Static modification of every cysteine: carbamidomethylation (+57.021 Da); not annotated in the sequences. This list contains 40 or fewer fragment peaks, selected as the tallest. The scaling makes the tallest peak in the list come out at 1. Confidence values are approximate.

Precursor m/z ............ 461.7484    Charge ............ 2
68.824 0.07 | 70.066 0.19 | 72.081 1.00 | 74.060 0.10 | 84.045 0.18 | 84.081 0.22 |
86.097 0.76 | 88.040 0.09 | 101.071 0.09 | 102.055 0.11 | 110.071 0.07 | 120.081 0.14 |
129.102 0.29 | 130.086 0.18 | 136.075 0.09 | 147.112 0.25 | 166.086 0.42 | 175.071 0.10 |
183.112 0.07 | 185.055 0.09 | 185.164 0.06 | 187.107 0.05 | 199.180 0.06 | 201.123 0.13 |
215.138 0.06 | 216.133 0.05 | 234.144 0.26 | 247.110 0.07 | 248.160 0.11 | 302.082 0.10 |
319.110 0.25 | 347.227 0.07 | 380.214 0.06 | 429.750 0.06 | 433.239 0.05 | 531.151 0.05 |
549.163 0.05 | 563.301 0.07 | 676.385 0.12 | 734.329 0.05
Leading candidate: VM[+15.9949]LTDVTK 0.85; alternatively M[+15.9949]VLESISK 0.10
Modified residues: oxidation on M2
Precursor mass error: -2.0 ppm
Protein match: Titin isoform X1 (ttn.1, A0AC58GHJ4)
Location: 18563-18570
Organism: Danio rerio
Measured neutral mass: 921.482 Da
Order not fixed by the main ion series: V1-M2, T4-D5
Annotation under the best match: 72.081 (immonium V), 86.097 (immonium L/I), 129.102 (y1-H2O), 147.112 (y1), 84.081 (immonium K-NH3), 130.086 (y1-NH3), 201.123 (internal VT), 676.385 (y6), 248.160 (y2), 74.060 (immonium T), 88.040 (immonium D), 247.110 (b2), 347.227 (y3), 563.301 (y5), 183.112 (b2-CH4SO), 215.138 (internal LT), 429.750 (p-CH4SO²⁺)

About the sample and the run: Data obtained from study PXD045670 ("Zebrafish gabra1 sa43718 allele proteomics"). Organism(s): Danio rerio. The sample: material: whole brain homogenate. Proteins were proteolysed with trypsin. Acquisition was done on Q Exactive.